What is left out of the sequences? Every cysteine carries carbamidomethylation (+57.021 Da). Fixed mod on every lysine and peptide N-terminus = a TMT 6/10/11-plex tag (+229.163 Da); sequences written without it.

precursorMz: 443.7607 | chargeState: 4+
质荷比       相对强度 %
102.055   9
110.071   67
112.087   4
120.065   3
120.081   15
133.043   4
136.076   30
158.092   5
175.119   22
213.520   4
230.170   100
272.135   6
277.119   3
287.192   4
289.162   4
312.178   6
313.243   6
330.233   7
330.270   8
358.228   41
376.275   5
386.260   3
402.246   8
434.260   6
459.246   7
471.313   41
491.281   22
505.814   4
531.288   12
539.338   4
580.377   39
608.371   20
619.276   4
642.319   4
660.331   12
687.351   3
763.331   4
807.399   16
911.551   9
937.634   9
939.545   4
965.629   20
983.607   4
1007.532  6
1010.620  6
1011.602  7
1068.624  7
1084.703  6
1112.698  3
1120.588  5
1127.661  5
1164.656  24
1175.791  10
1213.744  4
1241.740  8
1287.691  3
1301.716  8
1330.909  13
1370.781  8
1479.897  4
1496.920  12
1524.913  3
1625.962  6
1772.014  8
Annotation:
  175.119 y(1)
  289.162 y(2)
  402.246 y(3)
  531.288 y(4)
  660.331 y(5)
  807.399 y(6)
  1164.656 y(7)
  1301.716 y(8)
  358.228 b(1)
  471.313 b(2)
  608.371 b(3)
  965.629 b(4)
  1112.698 b(5)
  1241.740 b(6)
  1370.781 b(7)
  158.092 y(1)-17
  272.135 y(2)-17
  642.319 y(5)-18
  330.233 a(1)
  580.377 a(3)
  937.634 a(4)
  1084.703 a(5)
  1213.744 a(6)
  1772.014 p
  277.119 int(FE)
  102.055 imm(E)
  110.071 imm(H)
  112.087 imm(R-17)
  120.081 imm(F)
  230.170 whole tag
Peptide call: QIHKFEELNR
How sure: secure, 99%
Mods: only the fixed ones | Molecular formula: C74[13C]8H132N20[15N]2O21 | Theoretical neutral mass: 1771.0146 Da | Error: -0.5 ppm | Matched intensity: 70% | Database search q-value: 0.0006 | From protein: Eukaryotic translation initiation factor 3 subunit L (EIF3L, Q9Y262) | Species: Homo sapiens | Precursor neutral mass: 1771.014 Da | Order not shown by the fragments: none

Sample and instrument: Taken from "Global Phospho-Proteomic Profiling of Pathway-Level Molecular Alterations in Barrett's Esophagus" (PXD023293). Species of origin: Homo sapiens. Experimental condition: material: esophageal biopsy; multiplexed: Barrett's esophagus, paired adjacent normal and non-Barrett's control biopsies. Digested with trypsin. The measurements were made on Q Exactive HF-X. Fragment peaks have been charge-reduced to 1+ wherever their charge could be determined.